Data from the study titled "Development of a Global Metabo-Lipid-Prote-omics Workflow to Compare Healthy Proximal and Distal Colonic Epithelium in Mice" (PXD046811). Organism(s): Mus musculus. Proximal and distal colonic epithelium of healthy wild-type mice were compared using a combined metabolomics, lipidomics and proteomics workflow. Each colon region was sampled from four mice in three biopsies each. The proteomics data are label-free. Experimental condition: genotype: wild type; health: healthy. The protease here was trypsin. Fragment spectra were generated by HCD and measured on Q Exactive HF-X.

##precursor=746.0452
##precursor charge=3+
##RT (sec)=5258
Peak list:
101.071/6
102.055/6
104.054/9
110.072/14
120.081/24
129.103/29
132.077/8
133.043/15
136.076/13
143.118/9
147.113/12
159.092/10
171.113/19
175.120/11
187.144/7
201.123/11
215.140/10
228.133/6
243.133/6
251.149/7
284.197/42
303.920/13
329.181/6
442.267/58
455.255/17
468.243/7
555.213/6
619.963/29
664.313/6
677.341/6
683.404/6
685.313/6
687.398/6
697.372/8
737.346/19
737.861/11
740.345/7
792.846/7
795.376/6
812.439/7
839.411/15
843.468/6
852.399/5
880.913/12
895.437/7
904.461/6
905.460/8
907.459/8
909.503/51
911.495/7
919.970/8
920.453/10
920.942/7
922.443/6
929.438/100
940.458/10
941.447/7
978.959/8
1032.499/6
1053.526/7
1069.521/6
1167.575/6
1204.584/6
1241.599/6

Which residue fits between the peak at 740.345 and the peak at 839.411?
The gap amounts to 99.066; the matching residue is valine (V) at residue mass 99.068.

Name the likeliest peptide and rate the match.
KFTTMMVTLNC(cam)PELQPPTK
P(correct): 99%
Other possibilities: none

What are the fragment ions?
y4+ 442.267 | y8+ 909.503 | y1-H2O+ 129.103 | Imm-F 120.081 | y8++ 455.255 | b7+ 839.411 | Imm-C(cam) 133.043 | y1+ 147.113 | b8+ 940.458 | Imm-M 104.054 | b6+ 740.345 | internal-PELQ 468.243 | y7+ 812.439 | b8-H2O+ 922.443 | Imm-Q 101.071 | y6+ 683.404 | b10+ 1167.575 | y9+ 1069.521 | b11++ 664.313 | internal-TLN 329.181 | Imm-E 102.055

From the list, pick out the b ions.
b6, b7, b8, b10 and b11.

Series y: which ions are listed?
y1, y4, y6, y7, y8 and y9.

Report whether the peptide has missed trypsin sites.
It contains 1, located after K1.